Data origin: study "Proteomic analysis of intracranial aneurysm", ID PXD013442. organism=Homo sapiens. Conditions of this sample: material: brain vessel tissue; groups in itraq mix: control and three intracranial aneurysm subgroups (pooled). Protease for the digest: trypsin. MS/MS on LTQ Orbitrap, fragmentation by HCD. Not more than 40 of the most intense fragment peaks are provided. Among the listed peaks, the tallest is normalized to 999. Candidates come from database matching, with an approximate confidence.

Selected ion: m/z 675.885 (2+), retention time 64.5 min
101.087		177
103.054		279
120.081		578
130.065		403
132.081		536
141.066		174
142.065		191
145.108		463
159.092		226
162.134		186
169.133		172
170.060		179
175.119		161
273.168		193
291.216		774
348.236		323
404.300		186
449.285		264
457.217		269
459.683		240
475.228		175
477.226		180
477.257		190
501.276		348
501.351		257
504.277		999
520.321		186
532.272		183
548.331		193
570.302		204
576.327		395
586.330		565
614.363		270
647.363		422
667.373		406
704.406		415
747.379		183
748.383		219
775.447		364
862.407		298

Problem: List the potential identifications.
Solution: [iTRAQ4plex]-QFGVAPFTIAR
Est. probability: 99%

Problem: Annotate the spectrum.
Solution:
imm. F: 120.081
cleaved tag: 145.108
y1: 175.119
b1: 273.168
b3: 477.257
a4: 548.331
b4: 576.327
b5: 647.363
p-17(2+): 667.373
y6: 704.406
y7: 775.447

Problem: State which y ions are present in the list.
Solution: y1, y6 and y7.

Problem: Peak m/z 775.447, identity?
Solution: m/z 775.447 is labelled y7, which refers to the last 7 residues (APFTIAR), charge 1+.

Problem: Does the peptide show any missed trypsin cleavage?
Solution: Missed cleavages: none.

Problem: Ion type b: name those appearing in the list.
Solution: b1, b3, b4 and b5.